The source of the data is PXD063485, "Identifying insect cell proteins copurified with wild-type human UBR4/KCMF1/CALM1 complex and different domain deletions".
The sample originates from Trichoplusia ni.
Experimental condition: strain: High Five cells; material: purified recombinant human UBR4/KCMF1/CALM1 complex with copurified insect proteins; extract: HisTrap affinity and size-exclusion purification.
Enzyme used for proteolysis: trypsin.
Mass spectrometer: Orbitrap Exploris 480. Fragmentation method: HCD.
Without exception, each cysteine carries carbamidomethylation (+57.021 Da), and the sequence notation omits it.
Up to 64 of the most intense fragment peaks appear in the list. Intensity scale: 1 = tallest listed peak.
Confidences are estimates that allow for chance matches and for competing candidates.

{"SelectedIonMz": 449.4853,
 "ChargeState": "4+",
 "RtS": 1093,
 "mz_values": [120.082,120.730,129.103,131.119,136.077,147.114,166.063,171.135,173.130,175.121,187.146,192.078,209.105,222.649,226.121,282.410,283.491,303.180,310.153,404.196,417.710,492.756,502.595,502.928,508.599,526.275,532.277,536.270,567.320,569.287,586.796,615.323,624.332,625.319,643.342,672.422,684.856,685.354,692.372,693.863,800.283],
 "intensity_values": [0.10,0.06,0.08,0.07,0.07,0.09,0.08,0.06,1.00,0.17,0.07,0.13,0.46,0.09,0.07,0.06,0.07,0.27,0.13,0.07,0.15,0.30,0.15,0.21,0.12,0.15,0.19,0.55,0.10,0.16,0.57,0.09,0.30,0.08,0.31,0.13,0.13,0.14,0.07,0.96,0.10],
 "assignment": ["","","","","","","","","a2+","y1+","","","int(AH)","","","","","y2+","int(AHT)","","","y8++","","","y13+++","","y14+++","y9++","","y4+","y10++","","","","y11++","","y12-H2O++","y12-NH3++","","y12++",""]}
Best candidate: TVAHTLTSSATRHEQR [high]
Formula: C73H123N27O26
Precursor mass error: -0.6 ppm
Explained intensity: 67%
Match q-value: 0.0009
Species: Trichoplusia ni
Observed mass: 1793.912 Da
Order not fixed by the main ion series: T1-V2, S9-R12, H13-E14